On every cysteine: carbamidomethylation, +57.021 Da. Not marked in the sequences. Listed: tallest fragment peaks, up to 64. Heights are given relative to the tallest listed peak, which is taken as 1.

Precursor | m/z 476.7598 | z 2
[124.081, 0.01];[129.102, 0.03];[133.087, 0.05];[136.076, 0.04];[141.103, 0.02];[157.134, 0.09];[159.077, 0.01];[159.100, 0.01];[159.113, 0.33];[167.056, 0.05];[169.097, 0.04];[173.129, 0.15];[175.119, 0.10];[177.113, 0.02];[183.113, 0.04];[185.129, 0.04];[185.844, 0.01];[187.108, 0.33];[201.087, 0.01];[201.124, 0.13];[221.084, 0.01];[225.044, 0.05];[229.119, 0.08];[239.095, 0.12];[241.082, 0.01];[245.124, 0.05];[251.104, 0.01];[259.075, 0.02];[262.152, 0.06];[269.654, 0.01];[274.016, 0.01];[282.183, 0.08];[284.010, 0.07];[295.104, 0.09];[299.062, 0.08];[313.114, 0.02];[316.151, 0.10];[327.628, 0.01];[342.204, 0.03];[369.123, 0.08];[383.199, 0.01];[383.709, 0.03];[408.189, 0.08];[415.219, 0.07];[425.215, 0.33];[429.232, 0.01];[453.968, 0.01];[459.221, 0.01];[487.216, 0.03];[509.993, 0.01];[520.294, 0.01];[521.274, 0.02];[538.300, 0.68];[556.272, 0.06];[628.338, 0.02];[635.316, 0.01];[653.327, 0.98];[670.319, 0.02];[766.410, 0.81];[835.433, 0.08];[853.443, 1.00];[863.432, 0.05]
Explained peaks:
- 175.119: y1 +R
- 262.152: y2 +S
- 425.215: y3 +Y
- 538.300: y4 +I
- 269.654: y4(2+)
- 653.327: y5 +D
- 766.410: y6 +L
- 383.709: y6(2+)
- 853.443: y7 +S
- 187.108: b2 +VS
- 415.219: b4 +LD
- 245.124: y2-17
- 408.189: y3-17
- 520.294: y4-18
- 521.274: y4-17
- 635.316: y5-18
- 835.433: y7-18
- 169.097: b2-18
- 282.183: b3-18
- 159.113: a2
- 173.129: int. SL-28
- 183.113: int. SL-18
- 201.124: int. SL
- 229.119: int. LD
- 251.104: int. YS
- 316.151: int. SLD
- 342.204: int. LDI
- 429.232: int. SLDI
- 136.076: immonium Y
Top candidate: VSLDIYSR (near certain)
Mods: none; Formula: C42H69N11O14; Explained intensity: 83%; Backbone bonds with an ion: 7 of 7; Protein: Fc receptor-like protein 1 (FCRL1, Q96LA6); Location: 407-414

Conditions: Sample origin: Homo sapiens. Enzymatic digestion was performed using trypsin. Fragmentation used: HCD.